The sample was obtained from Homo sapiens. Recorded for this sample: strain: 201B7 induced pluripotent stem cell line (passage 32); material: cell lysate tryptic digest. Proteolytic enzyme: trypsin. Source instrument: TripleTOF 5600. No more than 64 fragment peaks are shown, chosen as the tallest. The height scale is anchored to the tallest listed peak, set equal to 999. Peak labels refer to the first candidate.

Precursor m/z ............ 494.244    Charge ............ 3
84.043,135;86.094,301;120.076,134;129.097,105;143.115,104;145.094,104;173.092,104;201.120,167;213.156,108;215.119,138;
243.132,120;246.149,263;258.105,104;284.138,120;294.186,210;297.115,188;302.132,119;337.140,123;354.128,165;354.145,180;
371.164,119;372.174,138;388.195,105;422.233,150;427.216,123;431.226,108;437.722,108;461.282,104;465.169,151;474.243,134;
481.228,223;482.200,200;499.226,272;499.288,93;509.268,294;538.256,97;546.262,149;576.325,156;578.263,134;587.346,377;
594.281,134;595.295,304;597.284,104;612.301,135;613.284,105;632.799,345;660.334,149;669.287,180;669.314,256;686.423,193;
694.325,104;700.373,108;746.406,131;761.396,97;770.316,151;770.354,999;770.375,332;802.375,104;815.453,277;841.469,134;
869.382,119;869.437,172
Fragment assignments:
294.186 → y2 +FK
422.233 → y4 +GA
509.268 → y5 +S
669.314 → y6 +C[Carbamidomethyl]
770.354 → y7 +T
371.164 → b4
499.226 → b5 +Q
612.301 → b6 +L
297.115 → b3-17
354.145 → b4-17
482.200 → b5-17
595.295 → b6-17
84.043 → immonium Q-17
86.094 → immonium L/I
Sequence: QGQGQLVTC[Carbamidomethyl]SGAFK (99%)
Modifications: carbamidomethylation on C9
Chemical formula: C62H101N19O21S
Theoretical neutral mass: 1479.7140 Da
From protein: DNA damage-binding protein 1 (DDB1, Q16531)
Location: 370-383
Organism: Homo sapiens
Precursor neutral mass: 1479.710 Da